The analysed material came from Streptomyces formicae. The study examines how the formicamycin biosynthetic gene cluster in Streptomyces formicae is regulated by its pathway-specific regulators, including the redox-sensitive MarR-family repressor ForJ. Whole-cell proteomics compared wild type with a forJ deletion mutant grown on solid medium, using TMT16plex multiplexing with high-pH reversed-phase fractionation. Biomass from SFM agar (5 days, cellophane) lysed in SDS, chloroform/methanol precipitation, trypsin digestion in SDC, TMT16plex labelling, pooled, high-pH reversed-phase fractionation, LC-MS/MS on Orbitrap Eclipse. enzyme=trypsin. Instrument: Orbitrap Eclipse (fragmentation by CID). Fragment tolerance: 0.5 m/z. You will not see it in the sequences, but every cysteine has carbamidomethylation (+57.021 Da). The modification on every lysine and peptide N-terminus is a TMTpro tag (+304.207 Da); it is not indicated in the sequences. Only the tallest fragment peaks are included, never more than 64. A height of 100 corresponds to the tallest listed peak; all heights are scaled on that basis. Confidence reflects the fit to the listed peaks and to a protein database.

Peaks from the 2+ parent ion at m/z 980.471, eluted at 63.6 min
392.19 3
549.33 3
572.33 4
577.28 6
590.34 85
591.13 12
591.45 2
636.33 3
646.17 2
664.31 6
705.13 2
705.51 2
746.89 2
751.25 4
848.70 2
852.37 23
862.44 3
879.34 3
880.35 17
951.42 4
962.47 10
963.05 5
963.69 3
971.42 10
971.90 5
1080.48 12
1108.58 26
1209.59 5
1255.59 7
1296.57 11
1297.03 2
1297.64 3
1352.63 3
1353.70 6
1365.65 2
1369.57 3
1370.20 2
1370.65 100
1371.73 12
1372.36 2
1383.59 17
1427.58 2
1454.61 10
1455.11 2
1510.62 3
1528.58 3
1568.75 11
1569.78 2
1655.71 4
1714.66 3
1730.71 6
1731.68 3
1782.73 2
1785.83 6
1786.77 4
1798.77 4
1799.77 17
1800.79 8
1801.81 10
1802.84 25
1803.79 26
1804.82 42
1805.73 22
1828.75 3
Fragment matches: y5 590.34, y7 +FD 852.37, y9 +VE 1080.48, y10 +E 1209.59, y11 +S 1296.57, y12 +S 1383.59, y13 +A 1454.61, y14 +N 1568.75, b1 +S 392.19, b3 +NA 577.28, b4 +S 664.31, b5 +S 751.25, b6 +E 880.35, b8 +VE 1108.58, b9 +F 1255.59, b10 +D 1370.65, b11 +G 1427.58, b12 +T 1528.58, b13 +W 1714.66, b14 +A 1785.83, y5-H2O 572.33, y12-H2O 1365.65, b6-H2O 862.44, b7-NH3 962.47, b10-H2O 1352.63, b10-NH3 1353.70, b12-H2O 1510.62, a3 549.33, a4 636.33, a7 951.42, precursor-H2O²⁺ 971.42, b10 13C 1371.73, y14 13C 1569.78, b14 13C 1786.77
Plausible peptides:
- SNASSEVEFDGTWAR, confident
Elemental formula: C78[13C]7H127N21[15N]2O30
Matched intensity: 65%
Bond coverage: 13 of 14
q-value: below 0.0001
Order taken from the database: V7-E8